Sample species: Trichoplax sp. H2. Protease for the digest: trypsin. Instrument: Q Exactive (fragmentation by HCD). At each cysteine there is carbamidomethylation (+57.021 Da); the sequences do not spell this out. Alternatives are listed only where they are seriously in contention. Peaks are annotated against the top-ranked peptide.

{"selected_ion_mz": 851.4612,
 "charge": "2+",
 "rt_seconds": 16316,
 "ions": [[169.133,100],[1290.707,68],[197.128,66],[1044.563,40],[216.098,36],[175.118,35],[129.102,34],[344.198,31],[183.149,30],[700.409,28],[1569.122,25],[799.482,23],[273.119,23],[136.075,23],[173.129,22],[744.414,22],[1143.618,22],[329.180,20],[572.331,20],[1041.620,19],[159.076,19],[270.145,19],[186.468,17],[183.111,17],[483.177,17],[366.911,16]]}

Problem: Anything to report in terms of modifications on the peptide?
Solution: Negative.

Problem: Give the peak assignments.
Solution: 175.118 (y1), 216.098 (b2), 344.198 (int. PVF), 700.409 (y6), 799.482 (y7), 1044.563 (y9), 1143.618 (y10), 1290.707 (y11)

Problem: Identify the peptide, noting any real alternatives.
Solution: TNPVFVNMVQQGLVR, probability 0.99

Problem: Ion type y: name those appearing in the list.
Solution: y1, y6, y7, y9, y10 and y11.

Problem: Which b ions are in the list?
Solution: b2.

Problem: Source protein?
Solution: Peptidase A1 domain-containing protein (TRIADDRAFT_36922, B3RK44, Trichoplax adhaerens), residues 187 to 201.

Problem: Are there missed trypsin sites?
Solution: There are none.